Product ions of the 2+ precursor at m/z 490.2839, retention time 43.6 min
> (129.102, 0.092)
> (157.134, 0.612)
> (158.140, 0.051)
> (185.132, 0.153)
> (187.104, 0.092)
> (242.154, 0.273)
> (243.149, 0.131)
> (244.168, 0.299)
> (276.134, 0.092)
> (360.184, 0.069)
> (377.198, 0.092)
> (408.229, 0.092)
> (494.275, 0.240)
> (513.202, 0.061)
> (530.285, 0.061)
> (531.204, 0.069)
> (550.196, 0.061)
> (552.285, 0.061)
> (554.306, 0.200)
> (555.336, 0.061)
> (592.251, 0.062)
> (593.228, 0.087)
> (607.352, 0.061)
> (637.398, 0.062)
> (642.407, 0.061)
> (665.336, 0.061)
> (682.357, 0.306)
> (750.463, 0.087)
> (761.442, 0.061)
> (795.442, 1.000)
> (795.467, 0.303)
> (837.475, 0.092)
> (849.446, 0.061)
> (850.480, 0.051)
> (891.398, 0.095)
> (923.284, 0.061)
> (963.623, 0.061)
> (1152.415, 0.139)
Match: AILQFYPK (0.98)
PTMs: none
Formula: C49H74N10O11
Precursor mass error: -0.6 ppm
Matched intensity: 57%
Cleavages seen: 4 of 7
Protein match: Angiotensin-converting enzyme (ACE, Q9GLN7)
Position in protein: 795-802
Species: Pan troglodytes
Neutral mass: 978.553 Da
Fragment ions:
m/z 244.168: y2
m/z 554.306: y4
m/z 682.357: y5
m/z 795.442: y6
m/z 185.132: b2
m/z 129.102: y1-18
m/z 665.336: y5-17
m/z 555.336: b5-18
m/z 157.134: a2
m/z 242.154: LQ internal
m/z 552.285: LQFY internal
m/z 158.140: a2 M+1

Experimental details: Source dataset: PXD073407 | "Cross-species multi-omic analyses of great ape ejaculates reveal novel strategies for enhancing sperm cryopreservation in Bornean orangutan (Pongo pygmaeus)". Species listed for the study: Pan troglodytes and Pongo pygmaeus. The sample: material: sperm cells. The peptides result from digestion with trypsin. The mass spectrometer was Orbitrap Fusion.